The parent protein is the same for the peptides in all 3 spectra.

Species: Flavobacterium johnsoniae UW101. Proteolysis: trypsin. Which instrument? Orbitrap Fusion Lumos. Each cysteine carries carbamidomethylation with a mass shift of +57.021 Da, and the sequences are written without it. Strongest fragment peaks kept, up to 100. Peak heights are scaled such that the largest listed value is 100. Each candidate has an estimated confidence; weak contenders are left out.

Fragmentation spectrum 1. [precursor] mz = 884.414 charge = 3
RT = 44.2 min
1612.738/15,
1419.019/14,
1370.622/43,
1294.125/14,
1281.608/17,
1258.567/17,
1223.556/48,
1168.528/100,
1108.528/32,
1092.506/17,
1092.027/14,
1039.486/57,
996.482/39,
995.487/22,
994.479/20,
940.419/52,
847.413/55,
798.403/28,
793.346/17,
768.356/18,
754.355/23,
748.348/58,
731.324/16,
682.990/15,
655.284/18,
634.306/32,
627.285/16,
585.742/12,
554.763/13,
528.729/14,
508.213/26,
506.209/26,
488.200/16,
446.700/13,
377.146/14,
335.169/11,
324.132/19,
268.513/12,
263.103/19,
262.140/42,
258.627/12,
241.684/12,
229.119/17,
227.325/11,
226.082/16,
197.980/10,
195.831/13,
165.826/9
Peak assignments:
262.140 → y2 +DK
506.209 → y4 +ED
634.306 → y5 +K
748.348 → y6 +N
847.413 → y7 +V
994.479 → y8 +F
1108.528 → y9 +N
554.763 → y9 2+
1223.556 → y10 +D
1370.622 → y11 +F
1612.738 → y13 +EI
793.346 → b8
940.419 → b9 +F
1039.486 → b10 +V
1168.528 → b11 +E
1281.608 → b12 +I
488.200 → y4-H2O
731.324 → y6-NH3
229.119 → DI internal
263.103 → DF internal
324.132 → HAD internal
377.146 → FDN internal
508.213 → PSHAD internal
655.284 → PSHADF internal
995.487 → y8 isotope
Best candidate: GDIPSHADFVEIFDNFVNKEDDK (confident)

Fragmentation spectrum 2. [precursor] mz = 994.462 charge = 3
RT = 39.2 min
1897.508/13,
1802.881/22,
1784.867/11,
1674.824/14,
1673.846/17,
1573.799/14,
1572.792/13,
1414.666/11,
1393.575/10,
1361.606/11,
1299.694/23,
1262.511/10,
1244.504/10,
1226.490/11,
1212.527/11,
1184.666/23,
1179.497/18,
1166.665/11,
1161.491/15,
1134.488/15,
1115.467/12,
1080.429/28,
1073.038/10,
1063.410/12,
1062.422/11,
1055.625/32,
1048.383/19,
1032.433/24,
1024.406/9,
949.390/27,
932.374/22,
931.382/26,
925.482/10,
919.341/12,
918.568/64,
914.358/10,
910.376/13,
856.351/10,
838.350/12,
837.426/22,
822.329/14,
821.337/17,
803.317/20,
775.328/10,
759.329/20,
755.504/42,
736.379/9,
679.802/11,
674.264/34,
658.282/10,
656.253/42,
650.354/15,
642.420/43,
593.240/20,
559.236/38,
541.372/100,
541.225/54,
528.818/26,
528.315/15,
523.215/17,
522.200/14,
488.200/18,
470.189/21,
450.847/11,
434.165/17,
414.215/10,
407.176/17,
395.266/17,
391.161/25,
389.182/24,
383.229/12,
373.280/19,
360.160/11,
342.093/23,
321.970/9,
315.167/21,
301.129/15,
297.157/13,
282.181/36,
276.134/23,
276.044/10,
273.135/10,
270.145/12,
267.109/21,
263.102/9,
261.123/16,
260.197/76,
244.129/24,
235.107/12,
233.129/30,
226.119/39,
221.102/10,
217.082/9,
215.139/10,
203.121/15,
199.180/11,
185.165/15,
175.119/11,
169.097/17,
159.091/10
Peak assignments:
260.197 → y2 +LK
373.280 → y3 +L
541.372 → y5 +PA
642.420 → y6 +T
755.504 → y7 +I
918.568 → y8 +Y
1055.625 → y9 +H
528.315 → y9 2+
1184.666 → y10 +E
1299.694 → y11 +N[Deamidated]
650.354 → y11 2+
1572.792 → y14 +GTD
1673.846 → y15 +T
837.426 → y15 2+
1802.881 → y16 +E
488.200 → b4
559.236 → b5 +A
674.264 → b6 +D
821.337 → b7 +F
949.390 → b8 +Q
1080.429 → b9 +M
1179.497 → b10 +V
1361.606 → b24 2+
1166.665 → y10-H2O
1784.867 → y16-H2O
342.093 → b3-H2O
470.189 → b4-H2O
541.225 → b5-H2O
656.253 → b6-H2O
803.317 → b7-H2O
931.382 → b8-H2O
1062.422 → b9-H2O
1063.410 → b9-NH3
1161.491 → b10-H2O
775.328 → b14-H2O 2+
217.082 → a2
169.097 → PA internal
215.139 → IT internal
235.107 → DF-CO internal
244.129 → DK internal
263.102 → DF internal
267.109 → EH internal
270.145 → TPA internal
273.135 → HY-CO internal
276.134 → FQ internal
282.181 → PAL internal
301.129 → HY internal
315.167 → DKA internal
360.160 → MVE internal
383.229 → ITPA internal
391.161 → DFQ internal
395.266 → PALL internal
407.176 → FQM internal
414.215 → HYI internal
522.200 → DFQM internal
1573.799 → y14 isotope
Best candidate: EDDKADFQMVETGTDN[Deamidated]EHYITPALLK (confident)

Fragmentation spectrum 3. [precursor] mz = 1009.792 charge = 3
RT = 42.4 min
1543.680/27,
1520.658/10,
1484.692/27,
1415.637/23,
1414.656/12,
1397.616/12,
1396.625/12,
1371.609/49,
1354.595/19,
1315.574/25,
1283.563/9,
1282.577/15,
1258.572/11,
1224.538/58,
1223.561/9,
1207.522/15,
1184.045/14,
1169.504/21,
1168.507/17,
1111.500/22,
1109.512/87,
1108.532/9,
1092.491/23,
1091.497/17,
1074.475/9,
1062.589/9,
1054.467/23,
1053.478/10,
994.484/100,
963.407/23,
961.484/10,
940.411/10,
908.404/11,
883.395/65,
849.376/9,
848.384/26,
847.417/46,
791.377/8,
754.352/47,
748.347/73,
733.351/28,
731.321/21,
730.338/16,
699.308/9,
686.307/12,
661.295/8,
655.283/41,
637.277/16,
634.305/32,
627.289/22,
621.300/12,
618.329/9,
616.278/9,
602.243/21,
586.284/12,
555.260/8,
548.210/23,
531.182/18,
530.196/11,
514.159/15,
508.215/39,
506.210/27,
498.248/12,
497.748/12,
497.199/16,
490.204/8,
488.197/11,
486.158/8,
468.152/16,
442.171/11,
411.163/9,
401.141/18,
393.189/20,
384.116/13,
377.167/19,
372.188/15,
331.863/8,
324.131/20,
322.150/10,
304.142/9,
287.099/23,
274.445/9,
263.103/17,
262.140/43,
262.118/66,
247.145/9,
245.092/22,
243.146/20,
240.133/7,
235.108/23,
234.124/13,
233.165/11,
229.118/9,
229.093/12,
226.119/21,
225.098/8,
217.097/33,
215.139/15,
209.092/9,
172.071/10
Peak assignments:
262.140 → y2 +DK
377.167 → y3 +D
506.210 → y4 +E
634.305 → y5 +K
748.347 → y6 +N
847.417 → y7 +V
994.484 → y8 +F
497.748 → y8 2+
1109.512 → y9 +N[Deamidated]
555.260 → y9 2+
1224.538 → y10 +D
1371.609 → y11 +F
686.307 → y11 2+
1484.692 → y12 +I
1184.045 → y20 2+
262.118 → b2 +FN
548.210 → b5 +NGD
661.295 → b6 +I
1053.478 → b10
1168.507 → b11 +D
1315.574 → b12 +F
1543.680 → b14 +VE
488.197 → y4-H2O
730.338 → y6-H2O
731.321 → y6-NH3
1091.497 → y9-H2O
1092.491 → y9-NH3
1207.522 → y10-NH3
848.384 → y14-NH3 2+
245.092 → b2-NH3
530.196 → b5-H2O
531.182 → b5-NH3
1396.625 → b13-H2O
1397.616 → b13-NH3
699.308 → b13-NH3 2+
234.124 → a2
172.071 → NG internal
225.098 → SH internal
229.093 → NN internal
229.118 → DI internal
235.108 → DF-CO internal
243.146 → NK internal
247.145 → FV internal
263.103 → DF internal
287.099 → NGD internal
304.142 → PSH-H2O internal
322.150 → PSH internal
324.131 → HAD internal
372.188 → NKE internal
393.189 → PSHA internal
401.141 → NNGD internal
411.163 → SHAD internal
508.215 → PSHAD internal
655.283 → PSHADF internal
498.248 → y8 2+ isotope
1169.504 → b11 isotope
Best candidate: FNNGDIPSHADFVEIFDN[Deamidated]FVNKEDDK (confident)

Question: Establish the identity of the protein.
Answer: Putative tail fiber protein gp53-like C-terminal domain-containing protein (Fjoh_2057, A5FI81).

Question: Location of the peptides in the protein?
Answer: FNNGDIPSHADFVEIFDNFVNKEDDK (12-37), GDIPSHADFVEIFDNFVNKEDDK (15-37), EDDKADFQMVETGTDNEHYITPALLK (34-59).

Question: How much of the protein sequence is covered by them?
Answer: 48 out of 381 residues (13%).